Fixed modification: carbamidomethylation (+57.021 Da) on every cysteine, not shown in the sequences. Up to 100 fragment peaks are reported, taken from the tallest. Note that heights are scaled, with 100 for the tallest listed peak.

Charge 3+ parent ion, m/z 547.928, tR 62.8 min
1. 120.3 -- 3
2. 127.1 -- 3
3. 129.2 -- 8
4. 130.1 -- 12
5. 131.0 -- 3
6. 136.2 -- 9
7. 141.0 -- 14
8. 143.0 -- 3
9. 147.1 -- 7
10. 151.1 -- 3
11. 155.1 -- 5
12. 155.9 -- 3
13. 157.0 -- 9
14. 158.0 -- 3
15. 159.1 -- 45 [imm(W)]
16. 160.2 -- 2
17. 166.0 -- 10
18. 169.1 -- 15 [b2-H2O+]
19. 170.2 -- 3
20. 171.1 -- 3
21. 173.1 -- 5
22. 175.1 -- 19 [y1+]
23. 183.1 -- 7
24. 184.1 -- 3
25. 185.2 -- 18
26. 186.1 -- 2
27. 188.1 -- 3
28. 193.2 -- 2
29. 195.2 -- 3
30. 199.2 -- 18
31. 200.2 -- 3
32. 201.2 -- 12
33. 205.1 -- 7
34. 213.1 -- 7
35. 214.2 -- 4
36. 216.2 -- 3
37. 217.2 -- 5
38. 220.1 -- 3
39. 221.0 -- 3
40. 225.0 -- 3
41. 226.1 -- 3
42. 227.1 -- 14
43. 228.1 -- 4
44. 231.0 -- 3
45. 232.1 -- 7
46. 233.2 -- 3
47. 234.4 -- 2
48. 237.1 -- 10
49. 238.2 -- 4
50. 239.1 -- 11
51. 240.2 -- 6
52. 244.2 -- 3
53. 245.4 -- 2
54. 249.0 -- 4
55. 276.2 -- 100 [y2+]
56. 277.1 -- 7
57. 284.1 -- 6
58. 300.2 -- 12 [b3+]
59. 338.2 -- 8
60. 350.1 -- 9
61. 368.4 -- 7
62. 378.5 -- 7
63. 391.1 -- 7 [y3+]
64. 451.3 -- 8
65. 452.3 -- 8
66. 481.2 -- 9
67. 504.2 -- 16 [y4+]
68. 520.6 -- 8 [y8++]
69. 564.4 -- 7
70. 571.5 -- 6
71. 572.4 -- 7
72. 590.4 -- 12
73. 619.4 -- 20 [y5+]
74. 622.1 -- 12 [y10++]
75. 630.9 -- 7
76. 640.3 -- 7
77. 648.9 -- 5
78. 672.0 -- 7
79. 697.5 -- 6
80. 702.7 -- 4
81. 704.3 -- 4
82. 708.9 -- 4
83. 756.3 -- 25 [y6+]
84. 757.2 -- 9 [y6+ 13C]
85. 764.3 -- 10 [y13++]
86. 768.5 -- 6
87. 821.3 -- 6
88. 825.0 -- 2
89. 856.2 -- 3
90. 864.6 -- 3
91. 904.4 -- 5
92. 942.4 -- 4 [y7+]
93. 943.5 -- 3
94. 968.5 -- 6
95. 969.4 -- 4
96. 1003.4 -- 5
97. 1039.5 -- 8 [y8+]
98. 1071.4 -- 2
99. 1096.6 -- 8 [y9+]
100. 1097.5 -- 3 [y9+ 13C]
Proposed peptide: DALVM[+15.9949]GPWHDIDTR
Estimated confidence: 0.99
Alternatives: n/a
Formula: C71H108N20O23S; Monoisotopic mass: 1640.7617 Da; Backbone bonds with an ion: 12 of 13; Protein: Trehalase (MSMEG_4535, A0R0W9); Location: 125-138; Protein's organism: Mycolicibacterium smegmatis; Precursor neutral mass: 1640.762 Da; Order not fixed by the main ion series: A2-L3

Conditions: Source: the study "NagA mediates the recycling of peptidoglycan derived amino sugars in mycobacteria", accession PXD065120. This sample is of Mycolicibacterium smegmatis origin. Sample conditions: material: whole cells; medium: Middlebrook 7H9; time: mid-exponential phase (OD600 0.8); genotype: nagA deletion mutant. The peptides come from proteins digested with trypsin. The instrument used was Orbitrap Fusion. Expect fragment mass errors of up to 0.5 m/z.